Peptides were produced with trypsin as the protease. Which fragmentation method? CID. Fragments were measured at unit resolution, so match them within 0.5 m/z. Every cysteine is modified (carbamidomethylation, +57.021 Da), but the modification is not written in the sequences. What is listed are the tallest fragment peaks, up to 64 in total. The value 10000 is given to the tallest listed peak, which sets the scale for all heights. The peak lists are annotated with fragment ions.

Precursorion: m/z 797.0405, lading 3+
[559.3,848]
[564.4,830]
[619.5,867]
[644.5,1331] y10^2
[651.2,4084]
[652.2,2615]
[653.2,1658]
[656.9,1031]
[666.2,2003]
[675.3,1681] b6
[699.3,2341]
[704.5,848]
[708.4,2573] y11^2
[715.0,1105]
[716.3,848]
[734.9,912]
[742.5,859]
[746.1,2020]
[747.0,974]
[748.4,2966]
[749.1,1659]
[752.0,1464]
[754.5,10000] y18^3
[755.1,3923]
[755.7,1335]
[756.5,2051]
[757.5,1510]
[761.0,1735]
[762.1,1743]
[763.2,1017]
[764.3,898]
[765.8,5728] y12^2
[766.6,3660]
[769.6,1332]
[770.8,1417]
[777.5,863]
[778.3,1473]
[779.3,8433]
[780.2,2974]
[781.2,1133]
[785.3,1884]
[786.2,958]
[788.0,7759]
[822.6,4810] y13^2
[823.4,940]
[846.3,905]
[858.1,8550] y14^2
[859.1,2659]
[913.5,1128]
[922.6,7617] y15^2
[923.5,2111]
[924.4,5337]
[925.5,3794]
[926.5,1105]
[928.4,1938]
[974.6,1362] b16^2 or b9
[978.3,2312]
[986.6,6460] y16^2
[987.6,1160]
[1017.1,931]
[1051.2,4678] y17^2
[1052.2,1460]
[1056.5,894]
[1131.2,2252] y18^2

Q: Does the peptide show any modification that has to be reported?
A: No modification to report.

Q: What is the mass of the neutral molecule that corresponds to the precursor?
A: With 1.00728 as the proton mass, (m/z − 1.00728) × 3 = 2388.100 Da.

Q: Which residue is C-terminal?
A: K, lysine.

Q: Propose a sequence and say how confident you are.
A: {"GACEQEALDQCCQQLRPVVK": "confident"}

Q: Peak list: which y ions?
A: y10, y11, y12, y13, y14, y15, y16, y17 and y18.

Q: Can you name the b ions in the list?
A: b6.

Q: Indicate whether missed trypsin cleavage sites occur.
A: Count: 0.

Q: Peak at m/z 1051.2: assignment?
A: The identity of the m/z 1051.2 peak is y17^2: the last 17 residues (EQEALDQCCQQLRPVVK), charge 2+.